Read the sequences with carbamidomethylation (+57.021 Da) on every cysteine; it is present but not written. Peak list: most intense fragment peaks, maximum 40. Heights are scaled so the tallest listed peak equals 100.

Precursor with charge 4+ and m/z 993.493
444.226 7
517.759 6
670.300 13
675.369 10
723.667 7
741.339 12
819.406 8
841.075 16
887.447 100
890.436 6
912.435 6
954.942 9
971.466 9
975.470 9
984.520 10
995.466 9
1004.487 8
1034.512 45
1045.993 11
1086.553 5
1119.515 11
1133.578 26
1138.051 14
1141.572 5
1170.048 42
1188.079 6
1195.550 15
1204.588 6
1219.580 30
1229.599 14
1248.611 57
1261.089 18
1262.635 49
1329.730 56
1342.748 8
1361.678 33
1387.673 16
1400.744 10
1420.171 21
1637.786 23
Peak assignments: y6 (675.369), y8 +PD (887.447), y8^2 (444.226), y9 +F (1034.512), y9^2 (517.759), y10 +V (1133.578), y11 +D (1248.611), y12 +I (1361.678), b23^2 (1170.048), b24^2 +V (1219.580), b25-H2O^2 (1261.089), int. PDKEAE (670.300)
Putative IDs:
1) VAIM[Oxidation]GVGGLGHLAIQFAHAM[Oxidation]GCDVTAIDVFPDKEAEAK, low
Measured neutral mass: 3969.943 Da

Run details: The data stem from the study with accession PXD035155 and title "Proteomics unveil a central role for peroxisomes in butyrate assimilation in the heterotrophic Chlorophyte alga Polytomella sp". Sample: Polytomella sp. SAG 198.80. Conditions of this sample: strain: SAG 198.80; material: cells; medium: HAP medium with acetate (1 gC/L); time: exponential growth phase. The protease here was trypsin. Measurements were performed with Q Exactive HF as the instrument.